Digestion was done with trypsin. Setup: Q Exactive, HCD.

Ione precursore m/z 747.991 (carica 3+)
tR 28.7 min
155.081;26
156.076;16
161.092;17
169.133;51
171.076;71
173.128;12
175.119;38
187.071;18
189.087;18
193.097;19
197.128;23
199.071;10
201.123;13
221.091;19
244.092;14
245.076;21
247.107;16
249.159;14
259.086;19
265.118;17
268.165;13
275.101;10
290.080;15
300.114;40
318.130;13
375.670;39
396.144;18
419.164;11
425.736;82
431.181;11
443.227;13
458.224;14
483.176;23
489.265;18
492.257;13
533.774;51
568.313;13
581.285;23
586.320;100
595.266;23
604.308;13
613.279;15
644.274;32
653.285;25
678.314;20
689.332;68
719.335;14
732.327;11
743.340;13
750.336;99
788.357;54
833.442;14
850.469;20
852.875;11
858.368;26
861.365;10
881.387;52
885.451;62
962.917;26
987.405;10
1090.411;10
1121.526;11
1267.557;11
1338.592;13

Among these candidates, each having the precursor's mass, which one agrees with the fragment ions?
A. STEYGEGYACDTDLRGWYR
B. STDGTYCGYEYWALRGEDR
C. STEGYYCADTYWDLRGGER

(A)
The b and y ions that match come to 12 for A, 2 for B and 5 for C.

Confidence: 0.99
Fragment assignments: 175.119 -> y1 +R, 581.285 -> y4 +GWY, 850.469 -> y6 +LR, 425.736 -> y6^2, 533.774 -> y8^2 +TD, 678.314 -> y11^2 +ACD, 788.357 -> y13^2 +GY, 852.875 -> y14^2 +E, 881.387 -> y15^2 +G, 962.917 -> y16^2 +Y, 189.087 -> b2 +ST, 318.130 -> b3 +E, 833.442 -> y6-NH3, 1267.557 -> y10-NH3, 1338.592 -> y11-NH3, 171.076 -> b2-H2O, 161.092 -> a2, 244.092 -> internal GEG, 290.080 -> internal ACD